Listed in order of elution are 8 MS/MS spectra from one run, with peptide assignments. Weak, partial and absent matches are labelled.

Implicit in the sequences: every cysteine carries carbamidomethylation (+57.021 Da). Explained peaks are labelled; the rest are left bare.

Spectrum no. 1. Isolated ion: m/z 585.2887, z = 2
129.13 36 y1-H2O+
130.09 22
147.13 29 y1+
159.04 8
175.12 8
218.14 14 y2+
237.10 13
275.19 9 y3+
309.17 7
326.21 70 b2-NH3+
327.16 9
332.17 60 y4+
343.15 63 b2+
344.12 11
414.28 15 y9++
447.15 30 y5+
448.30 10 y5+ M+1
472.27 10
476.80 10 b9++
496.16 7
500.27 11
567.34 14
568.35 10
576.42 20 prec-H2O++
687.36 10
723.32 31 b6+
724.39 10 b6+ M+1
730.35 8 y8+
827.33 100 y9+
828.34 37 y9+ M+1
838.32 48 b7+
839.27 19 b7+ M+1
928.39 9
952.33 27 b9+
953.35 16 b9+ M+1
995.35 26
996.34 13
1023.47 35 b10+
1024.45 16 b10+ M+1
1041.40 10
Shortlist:
  WRPPADDGGAK | near certain

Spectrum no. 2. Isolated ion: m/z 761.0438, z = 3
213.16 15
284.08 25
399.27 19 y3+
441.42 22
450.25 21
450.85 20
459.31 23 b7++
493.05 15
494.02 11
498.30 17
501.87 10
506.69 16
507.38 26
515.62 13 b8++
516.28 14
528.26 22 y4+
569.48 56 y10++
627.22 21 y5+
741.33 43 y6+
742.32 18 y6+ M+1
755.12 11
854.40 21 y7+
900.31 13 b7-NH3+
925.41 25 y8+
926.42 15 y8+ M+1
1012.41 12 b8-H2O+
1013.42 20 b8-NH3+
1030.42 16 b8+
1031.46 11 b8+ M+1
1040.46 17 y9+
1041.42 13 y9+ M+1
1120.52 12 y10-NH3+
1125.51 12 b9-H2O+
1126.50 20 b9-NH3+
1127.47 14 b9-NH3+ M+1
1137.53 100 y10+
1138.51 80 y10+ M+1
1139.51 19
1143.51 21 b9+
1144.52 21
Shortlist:
  QSYHHYTLLPDALNVEHSR as its M+1 isotope | near certain

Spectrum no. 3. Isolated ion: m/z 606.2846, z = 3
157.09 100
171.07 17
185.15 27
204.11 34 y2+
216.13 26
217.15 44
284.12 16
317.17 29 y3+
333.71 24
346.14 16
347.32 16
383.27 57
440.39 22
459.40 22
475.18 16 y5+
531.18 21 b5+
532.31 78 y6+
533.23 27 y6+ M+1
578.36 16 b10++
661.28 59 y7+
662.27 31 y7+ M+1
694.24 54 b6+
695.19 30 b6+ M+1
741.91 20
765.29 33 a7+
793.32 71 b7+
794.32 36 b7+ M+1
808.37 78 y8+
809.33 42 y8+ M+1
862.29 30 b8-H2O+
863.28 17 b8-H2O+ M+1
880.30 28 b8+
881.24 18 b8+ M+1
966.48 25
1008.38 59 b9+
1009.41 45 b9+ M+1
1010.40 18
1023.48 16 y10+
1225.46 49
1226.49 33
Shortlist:
  DSGRDYVSQFEGSALGK as its M+1 isotope | toss-up
  DSGRDYVSQ(deam)FEGSALGK | long shot

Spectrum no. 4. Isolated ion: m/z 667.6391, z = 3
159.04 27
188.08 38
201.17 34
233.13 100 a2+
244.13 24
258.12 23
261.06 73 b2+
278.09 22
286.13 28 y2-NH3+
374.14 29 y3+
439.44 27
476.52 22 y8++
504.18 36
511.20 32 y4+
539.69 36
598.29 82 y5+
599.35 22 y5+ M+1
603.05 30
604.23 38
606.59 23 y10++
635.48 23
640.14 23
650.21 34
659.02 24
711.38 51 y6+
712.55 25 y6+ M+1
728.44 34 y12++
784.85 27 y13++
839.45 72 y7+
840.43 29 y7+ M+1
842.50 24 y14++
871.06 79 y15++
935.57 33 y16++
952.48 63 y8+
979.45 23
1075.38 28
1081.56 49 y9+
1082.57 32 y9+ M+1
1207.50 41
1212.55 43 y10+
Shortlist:
  MEGDLNEMEIQLSHANR(me) | very likely

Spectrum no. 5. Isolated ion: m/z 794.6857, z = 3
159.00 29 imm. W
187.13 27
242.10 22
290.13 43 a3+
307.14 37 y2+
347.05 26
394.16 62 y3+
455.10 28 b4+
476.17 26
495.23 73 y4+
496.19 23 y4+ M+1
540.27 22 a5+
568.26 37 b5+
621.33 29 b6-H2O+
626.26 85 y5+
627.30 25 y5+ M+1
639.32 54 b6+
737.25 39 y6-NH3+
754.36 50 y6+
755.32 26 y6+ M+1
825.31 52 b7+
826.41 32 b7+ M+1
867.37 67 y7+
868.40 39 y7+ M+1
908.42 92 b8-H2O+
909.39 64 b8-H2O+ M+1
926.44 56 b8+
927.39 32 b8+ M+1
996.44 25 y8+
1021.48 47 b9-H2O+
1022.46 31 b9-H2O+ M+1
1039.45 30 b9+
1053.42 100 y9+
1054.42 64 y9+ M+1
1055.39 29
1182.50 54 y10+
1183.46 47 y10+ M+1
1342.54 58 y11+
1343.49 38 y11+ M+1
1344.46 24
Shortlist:
  ETSHLAWTICEGELQMTSCK as its M+1 isotope | toss-up
  ETSHLAWTICEGELQ(deam)MTSCK | long shot

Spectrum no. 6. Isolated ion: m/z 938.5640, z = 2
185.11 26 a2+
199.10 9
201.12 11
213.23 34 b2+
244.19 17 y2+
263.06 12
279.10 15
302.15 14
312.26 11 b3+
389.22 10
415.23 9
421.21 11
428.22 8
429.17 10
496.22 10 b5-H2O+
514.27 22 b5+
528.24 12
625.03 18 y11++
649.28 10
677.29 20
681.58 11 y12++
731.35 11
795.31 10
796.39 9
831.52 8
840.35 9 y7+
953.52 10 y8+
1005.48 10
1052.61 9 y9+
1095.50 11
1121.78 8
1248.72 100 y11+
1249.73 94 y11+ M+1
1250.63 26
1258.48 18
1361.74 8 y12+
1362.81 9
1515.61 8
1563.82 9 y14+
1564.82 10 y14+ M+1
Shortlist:
  LVVSDIPVVLTRPLEPK as its M+1 isotope | toss-up

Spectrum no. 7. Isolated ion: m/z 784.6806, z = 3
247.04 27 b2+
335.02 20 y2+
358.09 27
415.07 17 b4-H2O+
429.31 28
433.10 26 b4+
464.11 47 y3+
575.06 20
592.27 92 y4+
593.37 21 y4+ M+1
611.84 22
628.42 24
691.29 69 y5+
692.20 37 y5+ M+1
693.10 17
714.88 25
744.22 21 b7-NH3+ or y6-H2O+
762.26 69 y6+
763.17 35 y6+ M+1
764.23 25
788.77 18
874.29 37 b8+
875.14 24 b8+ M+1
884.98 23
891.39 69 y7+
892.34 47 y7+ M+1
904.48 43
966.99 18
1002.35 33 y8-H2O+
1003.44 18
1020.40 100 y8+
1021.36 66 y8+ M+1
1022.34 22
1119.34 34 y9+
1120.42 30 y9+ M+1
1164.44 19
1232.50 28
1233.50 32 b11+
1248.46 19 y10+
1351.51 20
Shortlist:
  MDADLSQLQ(deam)TEVEEAVQECR | toss-up
  MDADLSQ(deam)LQTEVEEAVQECR | toss-up
  MDADLSQLQTEVEEAVQECR as its M+1 isotope | long shot
  MDADLSQLQTEVEEAVQ(deam)ECR | long shot

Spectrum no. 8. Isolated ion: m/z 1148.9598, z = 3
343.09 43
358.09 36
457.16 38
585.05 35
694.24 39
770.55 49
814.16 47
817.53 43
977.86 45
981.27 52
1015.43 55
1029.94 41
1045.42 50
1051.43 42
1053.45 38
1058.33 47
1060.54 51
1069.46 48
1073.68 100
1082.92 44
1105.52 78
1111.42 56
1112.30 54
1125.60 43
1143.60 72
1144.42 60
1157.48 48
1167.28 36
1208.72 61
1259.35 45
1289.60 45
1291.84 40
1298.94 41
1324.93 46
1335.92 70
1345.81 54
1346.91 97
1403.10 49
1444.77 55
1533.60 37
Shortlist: unassigned

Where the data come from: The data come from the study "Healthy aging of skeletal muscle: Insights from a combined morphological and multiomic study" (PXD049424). The sample originates from Homo sapiens. Conditions of this sample: material: skeletal muscle biopsy; clinical group: healthy (no neuromuscular disorder); extract: whole tissue protein lysate, tryptic digest. The peptides come from proteins digested with trypsin. Fragmentation: HCD; instrument: Orbitrap Fusion Lumos. Fragment m/z values are accurate only to about 0.5.